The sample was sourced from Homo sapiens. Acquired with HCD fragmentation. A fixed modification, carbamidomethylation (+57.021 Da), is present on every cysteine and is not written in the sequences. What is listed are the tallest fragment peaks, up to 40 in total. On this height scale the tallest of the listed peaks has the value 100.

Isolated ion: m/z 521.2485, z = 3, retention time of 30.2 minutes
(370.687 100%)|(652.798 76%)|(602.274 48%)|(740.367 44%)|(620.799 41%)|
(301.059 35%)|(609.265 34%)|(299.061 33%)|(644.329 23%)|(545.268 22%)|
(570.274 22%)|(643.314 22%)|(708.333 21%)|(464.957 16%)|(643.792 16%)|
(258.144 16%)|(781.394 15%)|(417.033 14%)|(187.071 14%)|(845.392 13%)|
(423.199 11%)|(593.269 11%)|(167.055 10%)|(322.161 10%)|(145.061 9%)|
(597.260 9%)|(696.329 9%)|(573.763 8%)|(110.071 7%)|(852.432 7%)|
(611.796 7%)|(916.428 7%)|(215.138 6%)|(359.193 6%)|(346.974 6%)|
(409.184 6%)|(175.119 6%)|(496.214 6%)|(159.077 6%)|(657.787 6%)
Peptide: SGLTGTEAHVAESM(ox)R - very strong
Formula: C62H104N20O25S
Calculated mass: 1560.7202 Da
Mass error: +2.2 ppm
Intensity explained: 53%
Backbone bonds with an ion: 11 of 14
Protein match: Suppressor of cytokine signaling 6 (SOCS6, O14544)
Protein positions: 327-341
Residues the ladder does not order: S1-G2, T6-E7, A11-E12
Fragment matches: 110.07 [imm H] | 145.06 [b_2] | 159.08 [TG internal] | 175.12 [y_1] | 215.14 [LT internal] | 258.14 [b_3] | 359.19 [b_4] | 409.18 [y_3] | 423.20 [y_7 2+] | 545.27 [y_5-CH4SO] | 570.27 [y_11-CH4SO 2+] | 573.76 [y_10 2+] | 593.27 [y_11-H2O 2+] | 602.27 [y_11 2+] | 609.27 [y_5] | 620.80 [b_13 2+] | 643.79 [y_12-H2O 2+] | 652.80 [y_12 2+] | 708.33 [y_6] | 781.39 [y_7-CH4SO] | 845.39 [y_7] | 852.43 [y_8-CH4SO] | 916.43 [y_8]